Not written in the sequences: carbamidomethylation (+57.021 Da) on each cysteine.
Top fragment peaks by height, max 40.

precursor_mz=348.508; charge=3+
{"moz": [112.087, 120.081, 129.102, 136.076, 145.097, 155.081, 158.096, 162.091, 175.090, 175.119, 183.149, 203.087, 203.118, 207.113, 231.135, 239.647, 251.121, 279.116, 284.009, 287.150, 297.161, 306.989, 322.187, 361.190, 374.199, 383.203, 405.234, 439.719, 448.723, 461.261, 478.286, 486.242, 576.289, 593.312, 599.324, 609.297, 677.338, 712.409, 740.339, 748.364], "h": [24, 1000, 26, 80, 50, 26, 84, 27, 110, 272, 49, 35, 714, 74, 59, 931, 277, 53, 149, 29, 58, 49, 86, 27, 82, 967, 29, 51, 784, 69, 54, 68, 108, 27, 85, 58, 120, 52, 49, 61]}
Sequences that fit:
- FMATDFRR (confident, 99%)
Modified residues: none | Chemical formula: C46H70N14O12S | Calculated mass: 1042.5018 Da | Matched intensity: 71% | From protein: Ubiquitin carboxyl-terminal hydrolase 38 (USP38, Q8NB14) | Residues: 464-471 | Protein's organism: Homo sapiens | Order taken from the database: A3-T4, F6-R7
Peaks accounted for: 112.087 Imm-R-NH3, 120.081 Imm-F, 175.119 y1, 231.135 y3-NH3++, 239.647 y3++, 251.121 a2, 279.116 b2, 297.161 y4++, 374.199 y6-H2O++, 383.203 y6++, 439.719 y7-H2O++, 448.723 y7++, 461.261 y3-NH3, 478.286 y3, 576.289 y4-NH3, 593.312 y4, 677.338 y5-NH3

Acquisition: Sample: Homo sapiens. Ions fragmented via HCD.